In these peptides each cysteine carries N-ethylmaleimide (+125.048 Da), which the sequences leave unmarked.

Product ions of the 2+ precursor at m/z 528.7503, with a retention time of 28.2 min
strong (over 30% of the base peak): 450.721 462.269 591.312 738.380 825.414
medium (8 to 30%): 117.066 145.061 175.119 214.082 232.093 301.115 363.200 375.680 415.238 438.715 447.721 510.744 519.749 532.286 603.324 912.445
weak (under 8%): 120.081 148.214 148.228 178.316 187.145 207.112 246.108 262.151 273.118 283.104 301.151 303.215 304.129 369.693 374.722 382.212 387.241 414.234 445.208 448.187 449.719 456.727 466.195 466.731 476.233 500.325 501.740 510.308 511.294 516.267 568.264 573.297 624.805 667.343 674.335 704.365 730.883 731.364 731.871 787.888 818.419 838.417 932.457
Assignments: {"117.066": "a2", "120.081": "imm(F)", "145.061": "b2", "175.119": "y1", "214.082": "b3-H2O", "232.093": "b3", "262.151": "y2", "301.115": "b4-H2O", "363.200": "y3", "369.693": "y6++", "447.721": "y8-H2O++", "448.187": "b5-H2O", "456.727": "y8++", "462.269": "y4", "466.195": "b5", "476.233": "y9-H2O++", "519.749": "p-H2O++", "573.297": "y5-H2O", "591.312": "y5", "738.380": "y6", "825.414": "y7", "912.445": "y8"}
Best candidate: SGSSFEVTSR [very strong]
Mass error: -2.2 ppm | Matched intensity: 52% | Bond coverage: 8 of 9 | Observed mass: 1055.486 Da

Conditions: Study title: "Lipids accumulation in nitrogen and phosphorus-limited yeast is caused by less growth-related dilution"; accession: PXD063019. Species listed for the study: Yarrowia lipolytica and Rhodotorula toruloides. Sample conditions: strain: IFO0880; material: cells; method: label-free data-dependent acquisition, Orbitrap Fusion Lumos. The enzyme used for digestion was trypsin. Method used for fragmentation: HCD.